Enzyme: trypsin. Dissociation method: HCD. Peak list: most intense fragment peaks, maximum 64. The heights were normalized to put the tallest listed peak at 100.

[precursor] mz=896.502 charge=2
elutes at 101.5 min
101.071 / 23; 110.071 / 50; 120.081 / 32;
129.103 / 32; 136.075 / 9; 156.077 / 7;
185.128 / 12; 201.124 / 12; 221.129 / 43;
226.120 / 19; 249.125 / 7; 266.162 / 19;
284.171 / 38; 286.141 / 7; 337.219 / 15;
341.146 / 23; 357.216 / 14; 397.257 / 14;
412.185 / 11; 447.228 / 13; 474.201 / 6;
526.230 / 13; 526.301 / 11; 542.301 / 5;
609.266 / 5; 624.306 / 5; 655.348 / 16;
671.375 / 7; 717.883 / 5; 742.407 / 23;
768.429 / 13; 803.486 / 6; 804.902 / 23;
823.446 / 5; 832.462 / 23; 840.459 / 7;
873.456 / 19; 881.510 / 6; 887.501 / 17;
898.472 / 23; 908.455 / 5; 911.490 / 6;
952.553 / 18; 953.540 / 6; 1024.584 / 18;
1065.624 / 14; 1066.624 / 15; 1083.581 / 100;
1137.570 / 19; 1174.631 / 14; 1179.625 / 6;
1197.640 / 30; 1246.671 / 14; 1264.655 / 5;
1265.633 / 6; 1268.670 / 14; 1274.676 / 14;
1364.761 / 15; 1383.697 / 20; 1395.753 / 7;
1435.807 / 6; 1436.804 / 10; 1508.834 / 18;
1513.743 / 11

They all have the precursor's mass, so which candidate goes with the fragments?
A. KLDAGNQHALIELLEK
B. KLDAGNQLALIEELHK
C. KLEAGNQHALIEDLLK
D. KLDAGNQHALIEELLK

B, i.e. KLDAGNQLALIEELHK. The b and y ions that match come to 6 for A, 18 for B, 3 for C and 6 for D.

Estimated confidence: almost certain
Assignments:
ion	m/z
immonium Q	101.071
immonium H	110.071
y1-H2O+	129.103
y2-H2O+	266.162
y2+	284.171
b3+	357.216
y3+	397.257
y4+	526.301
y5+	655.348
y6+	768.429
b15++	823.446
y15++	832.462
b8+	840.459
y7+	881.510
p-H2O++	887.501
b9+	911.490
y8+	952.553
b10+	1024.584
y9+	1065.624
y9+ iso1	1066.624
y12+	1364.761
b13+	1395.753
y13+	1435.807
y13+ iso1	1436.804
b14+	1508.834